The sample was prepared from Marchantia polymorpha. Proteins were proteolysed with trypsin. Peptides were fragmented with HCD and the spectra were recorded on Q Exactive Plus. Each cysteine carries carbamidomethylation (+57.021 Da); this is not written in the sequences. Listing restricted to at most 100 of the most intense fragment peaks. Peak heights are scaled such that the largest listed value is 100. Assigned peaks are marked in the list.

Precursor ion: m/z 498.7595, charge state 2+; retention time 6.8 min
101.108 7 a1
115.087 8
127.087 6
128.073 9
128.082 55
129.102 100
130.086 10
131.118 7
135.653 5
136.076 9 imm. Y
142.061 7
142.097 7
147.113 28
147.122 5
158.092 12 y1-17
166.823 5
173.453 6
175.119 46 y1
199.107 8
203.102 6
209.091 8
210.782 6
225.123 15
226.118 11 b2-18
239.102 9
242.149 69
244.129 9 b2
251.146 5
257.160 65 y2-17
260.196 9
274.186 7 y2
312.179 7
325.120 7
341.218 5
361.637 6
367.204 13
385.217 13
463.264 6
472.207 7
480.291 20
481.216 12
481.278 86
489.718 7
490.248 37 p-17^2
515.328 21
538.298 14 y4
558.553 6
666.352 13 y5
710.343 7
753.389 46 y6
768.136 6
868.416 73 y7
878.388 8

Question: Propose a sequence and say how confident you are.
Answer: KDSQTYVR
Probability: 0.99

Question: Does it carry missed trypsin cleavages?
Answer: n = 1; after K1.

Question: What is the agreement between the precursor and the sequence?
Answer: Against the calculated m/z of 498.7591, the error is +0.8 ppm.

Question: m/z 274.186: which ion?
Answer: The annotation at m/z 274.186 is y2, which stands for the last 2 residues (VR), charge 1+.